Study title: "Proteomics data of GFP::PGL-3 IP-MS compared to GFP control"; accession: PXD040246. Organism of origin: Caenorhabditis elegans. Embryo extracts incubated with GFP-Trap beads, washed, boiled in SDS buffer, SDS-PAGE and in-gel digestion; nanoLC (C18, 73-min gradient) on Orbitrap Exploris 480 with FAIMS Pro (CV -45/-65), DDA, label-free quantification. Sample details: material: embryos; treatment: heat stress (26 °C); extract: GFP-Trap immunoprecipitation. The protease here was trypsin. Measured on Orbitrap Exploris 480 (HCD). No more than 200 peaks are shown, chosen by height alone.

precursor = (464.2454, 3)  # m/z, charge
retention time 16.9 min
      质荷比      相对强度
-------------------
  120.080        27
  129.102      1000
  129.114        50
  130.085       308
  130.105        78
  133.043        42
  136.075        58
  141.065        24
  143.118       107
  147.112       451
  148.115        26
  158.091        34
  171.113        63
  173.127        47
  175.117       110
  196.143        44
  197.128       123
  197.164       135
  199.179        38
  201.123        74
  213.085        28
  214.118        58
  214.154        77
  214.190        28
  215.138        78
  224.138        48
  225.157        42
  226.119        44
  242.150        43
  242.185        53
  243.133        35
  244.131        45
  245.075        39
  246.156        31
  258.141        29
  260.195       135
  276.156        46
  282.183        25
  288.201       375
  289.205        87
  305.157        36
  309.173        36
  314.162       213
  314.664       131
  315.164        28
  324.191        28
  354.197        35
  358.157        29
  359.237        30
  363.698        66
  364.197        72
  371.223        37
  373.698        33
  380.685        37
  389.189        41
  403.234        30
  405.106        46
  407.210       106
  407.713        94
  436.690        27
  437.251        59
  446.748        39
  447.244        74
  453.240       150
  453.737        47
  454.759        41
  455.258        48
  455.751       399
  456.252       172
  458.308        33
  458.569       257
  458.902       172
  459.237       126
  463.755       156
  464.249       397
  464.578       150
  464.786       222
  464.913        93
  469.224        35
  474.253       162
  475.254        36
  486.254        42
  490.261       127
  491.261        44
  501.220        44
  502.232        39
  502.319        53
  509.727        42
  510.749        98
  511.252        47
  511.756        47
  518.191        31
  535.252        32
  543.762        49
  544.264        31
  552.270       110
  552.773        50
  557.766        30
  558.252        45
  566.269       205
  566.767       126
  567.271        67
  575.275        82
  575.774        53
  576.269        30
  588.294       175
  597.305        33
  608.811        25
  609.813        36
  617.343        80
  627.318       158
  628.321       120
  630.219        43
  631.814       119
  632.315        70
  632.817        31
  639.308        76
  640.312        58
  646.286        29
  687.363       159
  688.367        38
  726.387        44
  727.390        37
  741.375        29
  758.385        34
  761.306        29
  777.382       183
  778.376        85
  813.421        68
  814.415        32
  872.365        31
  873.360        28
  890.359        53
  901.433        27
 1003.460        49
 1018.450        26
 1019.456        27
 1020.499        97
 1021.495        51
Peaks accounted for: {"147.112": "y1+", "260.195": "y2+", "502.319": "y4+", "617.343": "y5+", "309.173": "y5++", "777.382": "y6+", "389.189": "y6++", "453.240": "y7++", "1020.499": "y8+", "510.749": "y8++", "575.275": "y9++", "631.814": "y10++", "242.185": "b2+", "371.223": "b3+", "486.254": "b4+", "1018.450": "b8+", "509.727": "b8++", "566.269": "b9++", "129.102": "y1-H2O+", "130.085": "y1-NH3+", "225.157": "b2-NH3+", "354.197": "b3-NH3+", "469.224": "b4-NH3+", "436.690": "b7-NH3++", "214.190": "a2+", "458.569": "parent-NH3+++", "358.157": "internal IED", "405.106": "internal C(cam)DE", "518.191": "internal C(cam)DEI", "133.043": "imm(C(cam))", "130.105": "y1-H2O+ isotope", "148.115": "y1+ isotope", "453.737": "y7++ isotope", "458.902": "parent-NH3+++ isotope", "459.237": "parent-NH3+++ 2nd isotope", "511.252": "y8++ isotope", "511.756": "y8++ 2nd isotope", "566.767": "b9++ isotope", "567.271": "b9++ 2nd isotope", "575.774": "y9++ isotope", "632.315": "y10++ isotope", "632.817": "y10++ 2nd isotope", "1019.456": "b8+ isotope", "1021.495": "y8+ isotope"}
Putative peptide: KIEDKC(cam)DEILK
Posterior probability: 0.99
PTMs: carbamidomethylation on C6; Precursor error: -2.2 ppm; Backbone bonds with an ion: 10 of 10; Protein: Heat shock protein hsp-1 (hsp-1, P09446); Residues whose order the peaks leave open: none